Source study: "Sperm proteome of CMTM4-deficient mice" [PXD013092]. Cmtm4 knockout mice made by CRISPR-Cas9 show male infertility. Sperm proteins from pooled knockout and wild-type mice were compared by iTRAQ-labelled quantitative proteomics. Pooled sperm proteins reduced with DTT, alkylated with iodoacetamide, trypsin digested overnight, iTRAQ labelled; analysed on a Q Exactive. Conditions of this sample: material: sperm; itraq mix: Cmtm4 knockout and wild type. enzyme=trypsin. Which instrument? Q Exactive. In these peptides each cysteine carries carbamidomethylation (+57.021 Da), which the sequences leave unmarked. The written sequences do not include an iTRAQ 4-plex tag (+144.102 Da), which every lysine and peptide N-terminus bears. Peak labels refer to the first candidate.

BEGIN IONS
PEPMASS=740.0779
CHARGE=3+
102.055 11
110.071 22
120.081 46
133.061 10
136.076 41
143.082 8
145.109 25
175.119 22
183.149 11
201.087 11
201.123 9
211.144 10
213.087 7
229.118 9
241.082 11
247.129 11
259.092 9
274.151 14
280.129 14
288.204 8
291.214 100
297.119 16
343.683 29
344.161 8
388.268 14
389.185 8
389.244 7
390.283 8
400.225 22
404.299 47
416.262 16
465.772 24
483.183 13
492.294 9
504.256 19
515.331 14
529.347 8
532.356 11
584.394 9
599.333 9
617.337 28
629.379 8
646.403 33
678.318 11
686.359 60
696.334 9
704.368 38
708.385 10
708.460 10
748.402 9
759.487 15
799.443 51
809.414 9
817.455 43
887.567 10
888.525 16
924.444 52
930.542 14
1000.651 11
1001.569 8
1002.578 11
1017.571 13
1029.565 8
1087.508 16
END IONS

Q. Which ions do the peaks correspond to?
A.
  291.214 y(1)
  404.299 y(2)
  532.356 y(3)
  646.403 y(4)
  759.487 y(5)
  888.525 y(6)
  1017.571 y(7)
  504.256 b(4)
  617.337 b(5)
  704.368 b(6)
  817.455 b(7)
  930.542 b(8)
  1001.569 b(9)
  515.331 y(3)-NH3
  629.379 y(4)-NH3
  599.333 b(5)-H2O
  686.359 b(6)-H2O
  799.443 b(7)-H2O
  143.082 internal AA
  201.087 internal AE
  201.123 internal IS
  241.082 internal EE-H2O
  259.092 internal EE
  102.055 imm(E)
  145.109 tag ion

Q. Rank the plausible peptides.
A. NGSTISLLAAEEEINQLK
Reliability: 0.99
Other possibilities: n/a

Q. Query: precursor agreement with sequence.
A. The m/z should be 740.0771 in theory, so the error is +1.0 ppm.